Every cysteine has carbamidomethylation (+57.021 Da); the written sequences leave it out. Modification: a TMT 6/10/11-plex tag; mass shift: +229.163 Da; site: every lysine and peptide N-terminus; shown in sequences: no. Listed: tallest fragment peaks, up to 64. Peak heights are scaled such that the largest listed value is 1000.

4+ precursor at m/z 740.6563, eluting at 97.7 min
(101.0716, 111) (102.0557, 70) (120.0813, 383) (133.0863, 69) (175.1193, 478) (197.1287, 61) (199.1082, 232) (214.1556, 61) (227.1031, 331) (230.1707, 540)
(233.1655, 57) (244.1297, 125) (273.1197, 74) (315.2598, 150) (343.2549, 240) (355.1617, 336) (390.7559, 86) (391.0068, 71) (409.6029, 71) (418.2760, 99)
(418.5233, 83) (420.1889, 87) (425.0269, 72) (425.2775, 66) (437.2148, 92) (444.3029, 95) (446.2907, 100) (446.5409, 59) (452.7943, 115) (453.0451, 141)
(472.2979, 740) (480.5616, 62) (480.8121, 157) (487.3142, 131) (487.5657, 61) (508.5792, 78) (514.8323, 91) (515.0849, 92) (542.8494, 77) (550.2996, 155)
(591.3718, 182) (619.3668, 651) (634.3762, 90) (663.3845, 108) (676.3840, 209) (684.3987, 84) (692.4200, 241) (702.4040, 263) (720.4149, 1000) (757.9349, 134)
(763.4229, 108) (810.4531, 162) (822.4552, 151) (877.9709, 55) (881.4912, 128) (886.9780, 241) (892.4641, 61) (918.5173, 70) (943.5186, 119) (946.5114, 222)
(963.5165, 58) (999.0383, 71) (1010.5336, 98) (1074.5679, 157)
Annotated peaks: {"y1+ +R": 175.1193, "y3+ +FD": 437.2148, "y4+ +L": 550.2996, "y5+ +L": 663.3845, "y6+ +F": 810.4531, "y7+ +A": 881.4912, "y8+ +E": 1010.5336, "y9++ +K": 684.3987, "y10++ +F": 757.9349, "y11++ +E": 822.4552, "y12++ +E": 886.9780, "y13++ +I": 943.5186, "b1+ +I": 343.2549, "b2+ +E": 472.2979, "b3+ +F": 619.3668, "b4+ +T": 720.4149, "b6+ +PE": 946.5114, "b7+ +Q": 1074.5679, "y2-NH3+": 273.1197, "y3-NH3+": 420.1889, "y12-H2O++": 877.9709, "y14-NH3++": 999.0383, "b4-H2O+": 702.4040, "a1+": 315.2598, "a2+": 444.3029, "a3+": 591.3718, "a4+": 692.4200, "a6+": 918.5173, "internal TP": 199.1082, "internal PE": 227.1031, "internal PEQ": 355.1617, "internal EFK": 634.3762, "internal EEFK": 763.4229, "immonium Q": 101.0716, "immonium E": 102.0557, "immonium F": 120.0813, "whole tag": 230.1707}
Likeliest peptide: IEFTPEQIEEFKEAFLLFDR (99%)
Elemental formula: C134[13C]8H213N27[15N]2O39
Theoretical neutral mass: 2958.5785 Da
Precursor mass error: +6.0 ppm
Intensity explained: 78%
Backbone bonds with an ion: 17 of 19
Organism: Mus musculus
Neutral mass: 2958.596 Da

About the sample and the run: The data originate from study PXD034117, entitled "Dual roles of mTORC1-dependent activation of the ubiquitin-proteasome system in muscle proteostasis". The sample was obtained from Mus musculus. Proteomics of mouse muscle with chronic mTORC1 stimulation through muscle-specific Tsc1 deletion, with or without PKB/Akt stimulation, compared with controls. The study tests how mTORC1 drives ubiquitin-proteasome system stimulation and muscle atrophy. The sample: material: skeletal muscle. Digestion of the proteins employed trypsin. MS used: Q Exactive HF.